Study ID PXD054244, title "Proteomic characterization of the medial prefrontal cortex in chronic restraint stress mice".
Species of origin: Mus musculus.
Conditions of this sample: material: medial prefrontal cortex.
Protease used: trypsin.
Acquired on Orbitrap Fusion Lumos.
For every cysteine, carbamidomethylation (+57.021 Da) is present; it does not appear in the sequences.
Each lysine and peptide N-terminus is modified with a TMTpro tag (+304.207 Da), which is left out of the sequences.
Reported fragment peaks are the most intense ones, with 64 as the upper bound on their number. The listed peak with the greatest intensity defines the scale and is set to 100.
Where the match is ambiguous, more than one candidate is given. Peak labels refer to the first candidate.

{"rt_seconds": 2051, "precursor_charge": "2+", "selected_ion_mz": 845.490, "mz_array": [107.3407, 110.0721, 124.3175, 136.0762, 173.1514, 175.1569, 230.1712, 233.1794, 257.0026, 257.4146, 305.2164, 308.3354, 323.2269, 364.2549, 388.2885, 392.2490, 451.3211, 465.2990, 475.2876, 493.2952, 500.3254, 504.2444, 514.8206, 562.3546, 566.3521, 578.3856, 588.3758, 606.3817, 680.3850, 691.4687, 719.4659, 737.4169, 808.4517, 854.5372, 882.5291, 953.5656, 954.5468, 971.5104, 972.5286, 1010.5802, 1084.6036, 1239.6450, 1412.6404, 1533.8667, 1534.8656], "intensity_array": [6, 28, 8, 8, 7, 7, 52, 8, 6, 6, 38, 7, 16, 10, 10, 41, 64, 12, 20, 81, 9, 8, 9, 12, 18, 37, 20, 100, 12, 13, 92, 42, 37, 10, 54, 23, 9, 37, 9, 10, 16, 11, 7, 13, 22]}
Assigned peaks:
m/z 451.3211: y(1)
m/z 566.3521: y(2)
m/z 680.3850: y(3)
m/z 737.4169: y(4)
m/z 808.4517: y(5)
m/z 971.5104: y(6)
m/z 1084.6036: y(7)
m/z 392.2490: b(1)
m/z 493.2952: b(2)
m/z 606.3817: b(3)
m/z 719.4659: b(4)
m/z 882.5291: b(5)
m/z 953.5656: b(6)
m/z 1010.5802: b(7)
m/z 1239.6450: b(9)
m/z 475.2876: b(2)-H2O
m/z 588.3758: b(3)-H2O
m/z 364.2549: a(1)
m/z 465.2990: a(2)
m/z 578.3856: a(3)
m/z 691.4687: a(4)
m/z 854.5372: a(5)
m/z 136.0762: imm(Y)
m/z 305.2164: tag ion
Leading candidate: STILYAGNDK, probability 0.99
PTMs: only the fixed ones
Chemical formula: C63[13C]14H126N14[15N]4O23
Cleavages seen: 9 of 9
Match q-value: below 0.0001
Neutral mass: 1688.965 Da